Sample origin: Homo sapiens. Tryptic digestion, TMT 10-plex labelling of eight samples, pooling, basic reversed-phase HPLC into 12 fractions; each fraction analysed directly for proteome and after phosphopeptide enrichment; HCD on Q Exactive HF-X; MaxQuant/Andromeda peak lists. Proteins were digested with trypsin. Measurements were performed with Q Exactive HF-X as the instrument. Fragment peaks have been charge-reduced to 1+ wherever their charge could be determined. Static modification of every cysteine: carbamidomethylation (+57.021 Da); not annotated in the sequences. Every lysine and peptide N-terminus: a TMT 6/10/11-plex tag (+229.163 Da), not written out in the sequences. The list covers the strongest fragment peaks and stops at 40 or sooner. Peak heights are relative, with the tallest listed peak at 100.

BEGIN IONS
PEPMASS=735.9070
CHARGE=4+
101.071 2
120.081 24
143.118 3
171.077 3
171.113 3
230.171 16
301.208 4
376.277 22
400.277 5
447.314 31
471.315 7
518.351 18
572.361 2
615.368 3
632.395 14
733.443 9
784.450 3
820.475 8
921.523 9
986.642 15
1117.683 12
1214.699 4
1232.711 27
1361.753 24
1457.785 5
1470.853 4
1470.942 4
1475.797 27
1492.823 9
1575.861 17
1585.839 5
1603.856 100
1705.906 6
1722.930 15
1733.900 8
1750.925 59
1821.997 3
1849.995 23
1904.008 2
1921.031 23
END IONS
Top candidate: AVATGKMDENQFVAVTSTNAAK
Probability: 0.99
Not ruled out: none
Calculated mass: 2939.5995 Da | Error: -0.2 ppm | Intensity explained: 95% | Bond coverage: 20 of 21 | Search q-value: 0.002 | Measured neutral mass: 2939.599 Da | Order not shown by the fragments: G5-K6
Ion assignments: 101.071 (immonium Q), 120.081 (immonium F), 143.118 (int(VA-CO)), 171.113 (int(VA)), 230.171 (whole tag), 301.208 (b1), 376.277 (y1), 400.277 (b2), 447.314 (y2), 471.315 (b3), 518.351 (y3), 572.361 (b4), 615.368 (y4-NH3), 632.395 (y4), 733.443 (y5), 820.475 (y6), 921.523 (y7), 986.642 (b6), 1117.683 (b7), 1214.699 (b8-H2O), 1232.711 (b8), 1361.753 (b9), 1457.785 (b10-H2O), 1475.797 (b10), 1575.861 (a11), 1585.839 (b11-H2O), 1603.856 (b11), 1722.930 (a12), 1733.900 (b12-NH3), 1750.925 (b12), 1821.997 (a13), 1849.995 (b13), 1904.008 (b14-NH3), 1921.031 (b14)